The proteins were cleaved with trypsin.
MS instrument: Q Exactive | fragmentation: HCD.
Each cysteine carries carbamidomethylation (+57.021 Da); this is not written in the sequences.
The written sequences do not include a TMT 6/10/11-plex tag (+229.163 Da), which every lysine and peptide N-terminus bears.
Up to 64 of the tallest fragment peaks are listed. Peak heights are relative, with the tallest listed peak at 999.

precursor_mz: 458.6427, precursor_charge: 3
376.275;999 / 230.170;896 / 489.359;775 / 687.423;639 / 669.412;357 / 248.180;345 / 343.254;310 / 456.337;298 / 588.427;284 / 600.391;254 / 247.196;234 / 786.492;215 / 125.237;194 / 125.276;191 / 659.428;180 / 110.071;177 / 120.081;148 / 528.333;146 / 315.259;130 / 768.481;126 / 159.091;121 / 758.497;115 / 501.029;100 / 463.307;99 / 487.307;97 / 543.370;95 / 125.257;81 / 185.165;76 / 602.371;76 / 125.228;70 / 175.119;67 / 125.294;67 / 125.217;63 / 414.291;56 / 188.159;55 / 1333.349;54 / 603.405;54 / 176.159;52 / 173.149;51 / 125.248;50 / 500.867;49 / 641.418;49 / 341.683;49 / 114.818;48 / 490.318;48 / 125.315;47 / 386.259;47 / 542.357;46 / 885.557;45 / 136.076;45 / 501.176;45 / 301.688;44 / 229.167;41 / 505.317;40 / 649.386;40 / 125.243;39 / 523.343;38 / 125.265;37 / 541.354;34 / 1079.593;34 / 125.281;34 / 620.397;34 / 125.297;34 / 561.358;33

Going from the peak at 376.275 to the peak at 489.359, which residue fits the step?
The two peaks differ by 113.084; this matches leucine or isoleucine (L/I), residue mass 113.084.

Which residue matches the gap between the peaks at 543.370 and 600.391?
For a gap of 57.021, the match is glycine (G), with residue mass 57.021.

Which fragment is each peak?
230.170 -> whole tag, 315.259 -> a1, 343.254 -> b1, 376.275 -> y1, 456.337 -> b2, 489.359 -> y2, 543.370 -> b3, 588.427 -> y3, 600.391 -> b4, 659.428 -> a5, 669.412 -> b5-H2O, 687.423 -> b5, 758.497 -> a6, 768.481 -> b6-H2O, 786.492 -> b6, 885.557 -> b7

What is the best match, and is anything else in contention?
1. ILSGSVVIK (0.99)

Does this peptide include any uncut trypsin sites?
Missed sites: 0.

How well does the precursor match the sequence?
The mass error is +0.2 ppm, as the calculated m/z is 458.6426.

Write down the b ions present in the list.
b1, b2, b3, b4, b5, b6 and b7.

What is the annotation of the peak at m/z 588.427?
The m/z 588.427 peak is y3, meaning the last 3 residues (VIK), charge 1+.